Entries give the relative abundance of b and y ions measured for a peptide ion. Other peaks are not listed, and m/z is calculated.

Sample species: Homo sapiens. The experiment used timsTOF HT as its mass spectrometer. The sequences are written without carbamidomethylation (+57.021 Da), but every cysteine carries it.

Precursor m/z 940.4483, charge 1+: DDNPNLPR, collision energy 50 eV
1) 231.061 -> I=6 <b2>
2) 272.172 -> I=72 <y2>
3) 345.104 -> I=60 <b3>
4) 385.256 -> I=8 <y3>
5) 442.157 -> I=42 <b4>
6) 499.299 -> I=34 <y4>
7) 556.200 -> I=10 <b5>
8) 596.352 -> I=29 <y5>
9) 669.284 -> I=144 <b6>
10) 710.394 -> I=999 <y6>
11) 766.337 -> I=8 <b7>
12) 825.421 -> I=206 <y7>

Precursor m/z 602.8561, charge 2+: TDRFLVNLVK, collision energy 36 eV
1) 217.082 -> I=858 <b2>
2) 246.181 -> I=423 <y2>
3) 373.183 -> I=640 <b3>
4) 572.377 -> I=833 <y5>
5) 633.336 -> I=999 <b5>
6) 685.461 -> I=577 <y6>
7) 732.404 -> I=640 <b6>
8) 846.447 -> I=551 <b7>
9) 959.531 -> I=884 <b8>
10) 1058.599 -> I=563 <b9>

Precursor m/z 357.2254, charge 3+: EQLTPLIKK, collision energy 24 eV
1) 258.108 -> I=64 <b2>
2) 275.208 -> I=314 <y2>
3) 299.718 -> I=120 <y5 2+>
4) 350.242 -> I=280 <y6 2+>
5) 371.193 -> I=108 <b3>
6) 388.292 -> I=433 <y3>
7) 472.240 -> I=45 <b4>
8) 501.376 -> I=351 <y4>
9) 569.293 -> I=120 <b5>
10) 598.429 -> I=999 <y5>
11) 699.476 -> I=191 <y6>
12) 812.560 -> I=63 <y7>